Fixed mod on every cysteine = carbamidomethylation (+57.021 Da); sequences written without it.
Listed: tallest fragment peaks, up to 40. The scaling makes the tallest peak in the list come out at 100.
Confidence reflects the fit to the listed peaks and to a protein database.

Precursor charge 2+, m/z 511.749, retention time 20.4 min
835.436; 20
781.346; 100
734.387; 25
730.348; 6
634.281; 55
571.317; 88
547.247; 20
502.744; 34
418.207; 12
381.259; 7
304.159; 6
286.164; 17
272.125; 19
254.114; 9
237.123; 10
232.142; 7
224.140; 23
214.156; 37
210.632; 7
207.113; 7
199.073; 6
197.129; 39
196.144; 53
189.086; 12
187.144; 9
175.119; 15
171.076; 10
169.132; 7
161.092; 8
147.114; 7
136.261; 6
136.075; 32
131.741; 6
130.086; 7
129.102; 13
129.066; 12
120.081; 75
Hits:
- QIFSENER | 0.99
Formula: C43H67N13O16; Matched intensity: 46%; Protein: Sucrase-isomaltase, intestinal (SI, P14410); Position in protein: 933-940; Termini: one end was not made by the enzyme
Annotated peaks: 175.119 [y1] | 304.159 [y2] | 418.207 [y3] | 547.247 [y4] | 634.281 [y5] | 781.346 [y6] | 224.140 [b2-18] | 214.156 [a2] | 502.744 [precursor-18^2] | 120.081 [immonium F]

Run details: The biological source of the sample is Homo sapiens. For digestion, trypsin was used. Acquisition details: instrument Orbitrap Exploris 480, fragmentation HCD.